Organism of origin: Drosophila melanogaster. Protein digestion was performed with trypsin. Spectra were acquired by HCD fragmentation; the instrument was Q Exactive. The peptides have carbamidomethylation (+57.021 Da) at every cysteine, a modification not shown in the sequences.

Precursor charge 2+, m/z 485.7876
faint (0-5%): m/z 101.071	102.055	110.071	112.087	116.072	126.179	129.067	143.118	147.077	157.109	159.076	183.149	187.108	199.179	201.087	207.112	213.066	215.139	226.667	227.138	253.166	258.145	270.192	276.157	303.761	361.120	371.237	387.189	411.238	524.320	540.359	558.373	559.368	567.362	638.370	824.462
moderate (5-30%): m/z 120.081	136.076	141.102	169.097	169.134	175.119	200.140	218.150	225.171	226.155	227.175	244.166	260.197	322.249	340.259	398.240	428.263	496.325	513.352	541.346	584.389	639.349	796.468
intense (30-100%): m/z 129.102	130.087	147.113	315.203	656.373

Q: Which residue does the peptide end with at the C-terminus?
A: Lysine (K).

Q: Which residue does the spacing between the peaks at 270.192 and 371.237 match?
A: Observed 101.045, residue mass 101.048, matched to threonine (T).

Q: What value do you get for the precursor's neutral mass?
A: From (m/z − 1.00728) × 2 we get 969.561 Da.

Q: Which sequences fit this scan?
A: RITGLDPAK (confidence 0.99)

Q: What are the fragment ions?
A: {"Imm-R-NH3": 112.087, "y1-H2O+": 129.102, "y1-NH3+": 130.087, "int(PA-CO)": 141.102, "y1+": 147.113, "int(TG)": 159.076, "int(PA)": 169.097, "y2-H2O+": 200.140, "int(IT)": 215.139, "y2+": 218.150, "b2-NH3+": 253.166, "b2+": 270.192, "y3+": 315.203, "b3+": 371.237, "int(TGLD)": 387.189, "b4-NH3+": 411.238, "b4+": 428.263, "a5+": 513.352, "b5-NH3+": 524.320, "b5+": 541.346, "b6-NH3+": 639.349, "b6+": 656.373, "a8+": 796.468, "b8+": 824.462}

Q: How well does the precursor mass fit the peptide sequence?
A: theoretical_mz=485.7876; error=-0.1 ppm.

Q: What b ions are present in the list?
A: b2, b3, b4, b5, b6 and b8.

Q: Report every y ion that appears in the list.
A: y1, y2 and y3.